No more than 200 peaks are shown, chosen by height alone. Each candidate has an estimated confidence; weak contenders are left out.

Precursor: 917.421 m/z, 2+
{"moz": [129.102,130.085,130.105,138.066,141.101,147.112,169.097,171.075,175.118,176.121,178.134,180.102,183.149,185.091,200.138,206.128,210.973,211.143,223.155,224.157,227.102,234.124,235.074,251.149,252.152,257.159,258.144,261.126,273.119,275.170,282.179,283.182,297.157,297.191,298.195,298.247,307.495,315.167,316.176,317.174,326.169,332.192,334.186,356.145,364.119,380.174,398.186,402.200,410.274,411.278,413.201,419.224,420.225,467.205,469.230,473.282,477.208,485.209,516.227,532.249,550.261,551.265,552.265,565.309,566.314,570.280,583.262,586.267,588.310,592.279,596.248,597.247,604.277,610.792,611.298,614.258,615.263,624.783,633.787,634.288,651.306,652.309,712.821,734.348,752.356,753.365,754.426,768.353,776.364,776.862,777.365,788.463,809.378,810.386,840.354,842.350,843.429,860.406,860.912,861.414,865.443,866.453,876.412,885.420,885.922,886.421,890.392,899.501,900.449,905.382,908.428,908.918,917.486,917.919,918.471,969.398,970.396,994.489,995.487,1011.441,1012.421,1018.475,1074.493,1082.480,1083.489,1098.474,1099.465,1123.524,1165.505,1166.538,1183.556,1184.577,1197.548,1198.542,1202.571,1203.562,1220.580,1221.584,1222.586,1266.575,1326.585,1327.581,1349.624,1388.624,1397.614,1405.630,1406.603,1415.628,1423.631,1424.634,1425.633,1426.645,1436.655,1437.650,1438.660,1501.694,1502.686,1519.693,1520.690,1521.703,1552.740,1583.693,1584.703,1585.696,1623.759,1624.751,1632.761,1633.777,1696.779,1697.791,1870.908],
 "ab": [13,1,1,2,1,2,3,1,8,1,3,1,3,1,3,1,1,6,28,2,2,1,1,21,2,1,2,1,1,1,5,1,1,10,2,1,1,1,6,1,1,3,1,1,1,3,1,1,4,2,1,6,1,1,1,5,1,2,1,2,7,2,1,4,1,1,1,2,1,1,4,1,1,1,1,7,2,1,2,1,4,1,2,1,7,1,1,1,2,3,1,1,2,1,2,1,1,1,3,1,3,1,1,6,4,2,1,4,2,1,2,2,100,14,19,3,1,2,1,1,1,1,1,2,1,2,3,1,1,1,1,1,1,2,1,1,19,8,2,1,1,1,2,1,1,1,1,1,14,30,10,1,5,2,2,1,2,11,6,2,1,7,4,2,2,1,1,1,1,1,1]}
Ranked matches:
1. HIM[Oxidation]SEPEEITTMSGQK (99%)
PTMs: oxidation on M3 | Calculated mass: 1832.8285 Da | Share of listed intensity explained: 44% | Bonds covered: 15 of 15 | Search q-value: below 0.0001 | From protein: Cleavage and polyadenylation specificity factor subunit 3 (Cpsf3, Q9QXK7) | Measured neutral mass: 1832.827 Da | Residues the ladder does not order: none
Peaks accounted for: 129.102 [y1-H2O] | 130.085 [y1-NH3] | 130.105 [y1-H2O isotope] | 147.112 [y1] | 223.155 [a2] | 224.157 [a2 isotope] | 227.102 [int(EP)] | 235.074 [int(M[Oxidation]S)] | 251.149 [b2] | 252.152 [b2 isotope] | 257.159 [y2-H2O] | 258.144 [y2-NH3] | 261.126 [int(IM[Oxidation])] | 273.119 [int(SGQ)] | 275.170 [y2] | 315.167 [y3-NH3] | 332.192 [y3] | 334.186 [b3-CH4SO] | 356.145 [int(EPE)] | 364.119 [int(M[Oxidation]SE)] | 380.174 [b3-H2O] | 398.186 [b3] | 402.200 [y4-NH3] | 419.224 [y4] | 420.225 [y4 isotope] | 467.205 [b4-H2O] | 469.230 [int(PEEI)] | 485.209 [b4] | 532.249 [y5-H2O] | 550.261 [y5] | 551.265 [y5 isotope] | 552.265 [y5 2nd isotope] | 570.280 [int(PEEIT)] | 583.262 [b10-H2O²⁺] | 586.267 [a5] | 596.248 [b5-H2O] | 597.247 [b5-H2O isotope] | 610.792 [y11²⁺] | 611.298 [y11²⁺ isotope] | 614.258 [b5] | 615.263 [b5 isotope] | 633.787 [b11-H2O²⁺] | 634.288 [b11-H2O²⁺ isotope] | 651.306 [y6] | 652.309 [y6 isotope] | 734.348 [y7-H2O] | 752.356 [y7] | 753.365 [y7 isotope] | 840.354 [b7] | 865.443 [y8] | 866.453 [y8 isotope] | 885.420 [parent-CH4SO²⁺] | 885.922 [parent-CH4SO²⁺ isotope] | 886.421 [parent-CH4SO²⁺ 2nd isotope] | 908.918 [parent-NH3²⁺] | 969.398 [b8] | 970.396 [b8 isotope] | 994.489 [y9] | 995.487 [y9 isotope] | 1018.475 [b9-CH4SO] | 1082.480 [b9] | 1083.489 [b9 isotope] | 1123.524 [y10] | 1165.505 [b10-H2O] | 1202.571 [y11-H2O] | 1220.580 [y11] | 1221.584 [y11 isotope] | 1222.586 [y11 2nd isotope] | 1266.575 [b11-H2O] | 1349.624 [y12] | 1397.614 [b12-H2O] | 1415.628 [b12] | 1436.655 [y13] | 1437.650 [y13 isotope] | 1438.660 [y13 2nd isotope] | 1519.693 [y14-CH4SO] | 1520.690 [y14-CH4SO isotope] | 1521.703 [y14-CH4SO 2nd isotope] | 1583.693 [y14] | 1584.703 [y14 isotope] | 1585.696 [y14 2nd isotope] | 1696.779 [y15] | 1697.791 [y15 isotope]
Further peaks fit a co-eluting peptide: LPAKPEVSSDEDVQYR/2 at m/z 916.95, with 175.118 [y1] | 211.143 [b2] | 282.179 [b3] | 410.274 [b4] | 565.309 [y4] | 809.378 [y6] | 1011.441 [y8] | 1098.474 [y9] | 1326.585 [y11] | 1423.631 [y12]

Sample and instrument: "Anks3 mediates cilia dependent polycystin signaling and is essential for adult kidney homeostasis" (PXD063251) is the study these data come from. Taxonomy: Mus musculus. Experimental condition: strain: Pkd1 flox/flox; Pax8rtTA; TetOCre; material: primary kidney cell culture; extract: anti-Anks3 immunoprecipitate, 75 kDa gel band. The protein sample was treated with trypsin for digestion. The instrument used was Q Exactive Plus.